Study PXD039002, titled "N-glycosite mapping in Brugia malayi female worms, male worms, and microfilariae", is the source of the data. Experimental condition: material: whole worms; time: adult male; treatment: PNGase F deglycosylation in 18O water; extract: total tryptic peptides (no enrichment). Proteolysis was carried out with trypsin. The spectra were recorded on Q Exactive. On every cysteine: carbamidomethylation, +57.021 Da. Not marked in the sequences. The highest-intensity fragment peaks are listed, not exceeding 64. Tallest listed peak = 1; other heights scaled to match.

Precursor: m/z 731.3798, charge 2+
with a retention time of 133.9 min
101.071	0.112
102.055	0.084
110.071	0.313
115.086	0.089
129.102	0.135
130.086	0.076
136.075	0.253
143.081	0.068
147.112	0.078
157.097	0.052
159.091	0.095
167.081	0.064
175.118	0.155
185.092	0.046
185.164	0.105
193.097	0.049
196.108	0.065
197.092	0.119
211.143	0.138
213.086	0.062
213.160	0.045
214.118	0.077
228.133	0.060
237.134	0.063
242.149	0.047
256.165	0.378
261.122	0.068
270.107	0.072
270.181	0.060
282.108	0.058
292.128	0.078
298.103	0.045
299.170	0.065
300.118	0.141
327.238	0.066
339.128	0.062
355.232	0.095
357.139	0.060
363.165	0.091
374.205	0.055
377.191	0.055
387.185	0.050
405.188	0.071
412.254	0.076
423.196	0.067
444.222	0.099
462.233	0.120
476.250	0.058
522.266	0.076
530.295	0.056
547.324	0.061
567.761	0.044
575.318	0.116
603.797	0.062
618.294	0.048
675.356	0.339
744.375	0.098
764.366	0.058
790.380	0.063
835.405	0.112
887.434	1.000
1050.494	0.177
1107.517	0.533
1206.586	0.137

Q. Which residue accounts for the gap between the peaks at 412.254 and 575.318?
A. With a residue mass of 163.063, tyrosine (Y) matches the gap of 163.064.

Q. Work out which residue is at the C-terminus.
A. R, that is, arginine.

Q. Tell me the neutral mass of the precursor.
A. With 1.00728 as the proton mass, (m/z − 1.00728) × 2 = 1460.745 Da.

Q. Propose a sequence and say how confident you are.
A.
#1 AAIVGYPDGSVWAR - 99%

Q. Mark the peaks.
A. 175.12 y1 +R | 675.36 y6 | 790.38 y7 +D | 887.43 y8 +P | 444.22 y8(2+) | 1050.49 y9 +Y | 1107.52 y10 +G | 1206.59 y11 +V | 603.80 y11(2+) | 143.08 b2 +AA | 256.17 b3 +I | 355.23 b4 +V | 412.25 b5 +G | 575.32 b6 +Y | 387.19 y7-17(2+) | 115.09 a2 | 327.24 a4 | 547.32 a6 | 129.10 int. VG-28 | 157.10 int. VG | 185.09 int. PD-28 | 185.16 int. IV-28 | 213.09 int. PD | 213.16 int. IV | 261.12 int. YP | 270.11 int. PDG | 270.18 int. IVG | 357.14 int. PDGS | 136.08 imm Y | 159.09 imm W

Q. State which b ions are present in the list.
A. b2, b3, b4, b5 and b6.

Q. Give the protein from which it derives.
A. Profilin (Bm3825, A0A0I9N9U1), residues 66 to 79 (not unique: other genes encoding it, 2).

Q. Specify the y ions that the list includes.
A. y1, y6, y7, y8, y9, y10 and y11.

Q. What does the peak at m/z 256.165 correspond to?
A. The signal at m/z 256.165 is annotated b3: the first 3 residues (AAI), charge 1+.